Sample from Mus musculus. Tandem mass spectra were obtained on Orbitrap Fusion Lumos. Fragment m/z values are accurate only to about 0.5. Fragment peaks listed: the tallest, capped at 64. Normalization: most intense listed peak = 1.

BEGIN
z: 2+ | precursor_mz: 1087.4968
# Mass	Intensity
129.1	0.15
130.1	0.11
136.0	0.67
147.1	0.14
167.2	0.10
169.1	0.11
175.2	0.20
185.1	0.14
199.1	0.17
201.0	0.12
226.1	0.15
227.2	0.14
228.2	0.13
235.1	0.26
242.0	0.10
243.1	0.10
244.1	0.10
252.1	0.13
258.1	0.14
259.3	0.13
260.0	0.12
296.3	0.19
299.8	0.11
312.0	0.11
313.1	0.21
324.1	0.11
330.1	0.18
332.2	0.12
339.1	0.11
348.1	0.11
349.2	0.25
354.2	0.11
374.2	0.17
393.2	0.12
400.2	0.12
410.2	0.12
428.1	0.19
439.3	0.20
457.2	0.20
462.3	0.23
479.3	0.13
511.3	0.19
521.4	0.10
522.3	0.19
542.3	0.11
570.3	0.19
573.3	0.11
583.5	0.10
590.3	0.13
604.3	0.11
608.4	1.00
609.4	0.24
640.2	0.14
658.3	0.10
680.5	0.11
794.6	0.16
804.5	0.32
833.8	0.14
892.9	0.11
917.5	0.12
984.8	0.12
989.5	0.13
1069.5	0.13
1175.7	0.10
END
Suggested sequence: S(ph)QDSGIAEMEELPVPHNIK [70%]; or SQDS(ph)GIAEMEELPVPHNIK [30%]
The fragments leave the site open.
Protein match: Phytanoyl-CoA hydroxylase-interacting protein-like (Phyhipl, Q8BGT8)
Protein positions: 38-56
Protein's organism: Mus musculus
Ion assignments for the leading candidate: 147.1 = y1, 374.2 = y3, 511.3 = y4, 608.4 = y5, 804.5 = y7, 917.5 = y8, 1175.7 = y10, 129.1 = y1-H2O, 243.1 = y2-NH3, 313.1 = b3-H3PO4, 400.2 = b4-H3PO4, 457.2 = b5-H3PO4, 570.3 = b6-H3PO4, 640.2 = a6, 609.4 = y5 isotope